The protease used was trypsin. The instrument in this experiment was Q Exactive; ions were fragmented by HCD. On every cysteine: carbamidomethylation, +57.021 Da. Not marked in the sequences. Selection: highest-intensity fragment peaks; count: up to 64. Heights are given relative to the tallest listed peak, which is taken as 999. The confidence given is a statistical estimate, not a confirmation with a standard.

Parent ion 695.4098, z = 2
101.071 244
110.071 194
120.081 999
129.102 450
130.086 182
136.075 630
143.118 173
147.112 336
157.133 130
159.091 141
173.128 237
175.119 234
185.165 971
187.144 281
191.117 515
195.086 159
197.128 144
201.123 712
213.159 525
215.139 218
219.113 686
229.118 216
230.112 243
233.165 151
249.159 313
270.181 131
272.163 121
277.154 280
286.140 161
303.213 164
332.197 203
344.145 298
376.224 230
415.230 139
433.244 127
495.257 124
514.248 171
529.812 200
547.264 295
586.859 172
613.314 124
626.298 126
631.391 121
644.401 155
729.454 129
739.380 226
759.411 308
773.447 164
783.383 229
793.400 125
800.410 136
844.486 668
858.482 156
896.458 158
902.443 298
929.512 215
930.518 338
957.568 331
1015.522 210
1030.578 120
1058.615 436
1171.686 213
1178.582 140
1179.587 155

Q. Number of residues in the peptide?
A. 12 amino acid residues.

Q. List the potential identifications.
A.
* AFLTLAEDILRK, very high

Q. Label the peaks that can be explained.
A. 120.081 imm F | 129.102 y1-H2O | 130.086 y1-NH3 | 147.112 y1 | 191.117 a2 | 219.113 b2 | 303.213 y2 | 332.197 b3 | 415.230 b4-H2O | 433.244 b4 | 529.812 y9²⁺ | 644.401 y5 | 773.447 y6 | 844.486 y7 | 957.568 y8 | 1058.615 y9